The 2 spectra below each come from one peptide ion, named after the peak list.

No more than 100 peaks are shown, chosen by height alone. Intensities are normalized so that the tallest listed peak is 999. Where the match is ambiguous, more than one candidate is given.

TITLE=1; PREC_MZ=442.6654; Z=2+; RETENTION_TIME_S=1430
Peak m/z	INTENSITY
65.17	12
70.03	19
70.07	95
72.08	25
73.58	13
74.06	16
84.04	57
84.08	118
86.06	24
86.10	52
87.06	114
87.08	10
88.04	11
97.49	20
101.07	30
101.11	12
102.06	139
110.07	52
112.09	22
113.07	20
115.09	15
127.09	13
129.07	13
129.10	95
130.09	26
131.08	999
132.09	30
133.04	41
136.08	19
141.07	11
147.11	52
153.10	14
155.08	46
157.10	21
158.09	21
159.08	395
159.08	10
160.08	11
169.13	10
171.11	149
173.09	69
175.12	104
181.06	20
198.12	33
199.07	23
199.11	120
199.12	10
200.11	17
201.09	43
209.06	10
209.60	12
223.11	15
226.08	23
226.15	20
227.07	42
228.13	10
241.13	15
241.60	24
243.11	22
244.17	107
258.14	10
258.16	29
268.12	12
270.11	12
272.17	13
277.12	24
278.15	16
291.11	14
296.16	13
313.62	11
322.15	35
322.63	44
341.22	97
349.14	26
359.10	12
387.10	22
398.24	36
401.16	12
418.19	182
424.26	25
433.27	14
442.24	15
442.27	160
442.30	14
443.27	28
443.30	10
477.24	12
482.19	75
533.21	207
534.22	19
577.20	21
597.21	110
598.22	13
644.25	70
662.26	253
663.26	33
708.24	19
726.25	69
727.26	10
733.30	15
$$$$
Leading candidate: SAEDC(+57.02)M(+15.99)R 0.99
Elemental formula: C31H53N11O15S2 | Intensity explained: 54%
Fragment matches:
| m/z | ion |
|---|---|
| 131.08 | a2 |
| 159.08 | b2 |
| 662.26 | y5-CH4SO |
| 533.21 | y4-CH4SO |
| 418.19 | y3-CH4SO |
| 102.06 | Imm-E |
| 597.21 | y4 |
| 175.12 | y1 |
| 482.19 | y3 |
| 726.25 | y5 |
| 84.04 | Imm-E-H2O |
| 133.04 | Imm-C(cam) |
| 322.15 | y2 |
| 663.26 | y5-CH4SO M+1 |
| 132.09 | a2 M+1 |
| 258.16 | y2-CH4SO |
| 112.09 | Imm-R-NH3 |
| 158.09 | y1-NH3 |
| 708.24 | y5-H2O |
| 534.22 | y4-CH4SO M+1 |
| 733.30 | y6-CH4SO |
| 598.22 | y4 M+1 |
| 270.11 | b3-H2O |
| 88.04 | Imm-D |
| 160.08 | b2 M+1 |
| 141.07 | b2-H2O |
| 727.26 | y5 M+1 |

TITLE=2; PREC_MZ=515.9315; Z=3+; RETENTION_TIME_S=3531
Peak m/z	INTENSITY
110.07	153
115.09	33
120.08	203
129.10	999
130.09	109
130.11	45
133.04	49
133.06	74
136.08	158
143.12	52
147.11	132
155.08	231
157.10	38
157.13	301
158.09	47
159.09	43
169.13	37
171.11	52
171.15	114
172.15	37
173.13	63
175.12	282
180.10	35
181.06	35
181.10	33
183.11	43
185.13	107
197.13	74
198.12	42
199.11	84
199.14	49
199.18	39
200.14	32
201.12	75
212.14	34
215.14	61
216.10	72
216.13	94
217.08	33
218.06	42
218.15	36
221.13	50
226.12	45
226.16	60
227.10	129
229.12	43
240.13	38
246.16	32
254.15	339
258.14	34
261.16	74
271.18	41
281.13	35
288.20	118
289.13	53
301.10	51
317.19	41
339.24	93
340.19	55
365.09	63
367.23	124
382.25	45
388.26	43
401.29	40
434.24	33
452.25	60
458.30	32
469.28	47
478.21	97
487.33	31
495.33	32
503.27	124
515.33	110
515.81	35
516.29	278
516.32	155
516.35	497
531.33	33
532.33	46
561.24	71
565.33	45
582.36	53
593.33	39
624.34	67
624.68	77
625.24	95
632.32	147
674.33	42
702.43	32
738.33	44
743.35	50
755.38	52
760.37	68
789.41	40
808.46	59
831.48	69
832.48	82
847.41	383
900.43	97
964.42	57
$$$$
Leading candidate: SKPGVLPELM(+15.99)GC(+57.02)KN 0.90
Elemental formula: C65H112N18O21S2 | Intensity explained: 13%
Fragment matches:
| m/z | ion |
|---|---|
| 900.43 | y8-CH4SO |
| 478.21 | y4 |
| 625.24 | y5 |
| 216.13 | b2 |
| 199.11 | b2-NH3 |
| 261.16 | y2 |
| 133.06 | y1 |
| 561.24 | y5-CH4SO |
| 452.25 | b5-NH3 |
| 808.46 | b8 |
| 964.42 | y8 |
| 582.36 | b6 |
| 133.04 | Imm-C(cam) |
| 469.28 | b5 |
| 565.33 | b6-NH3 |
| 738.33 | y6 |
| 674.33 | y6-CH4SO |
| 198.12 | b2-H2O |
| 157.10 | b3++ |

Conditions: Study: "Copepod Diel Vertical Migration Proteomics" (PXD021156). Sample details: organism: Pleuromamma xiphias; material: whole body (single copepod); setting: open ocean, subtropical Atlantic, plankton tow. enzyme=trypsin. The spectra come from Q Exactive, and fragmentation was by HCD.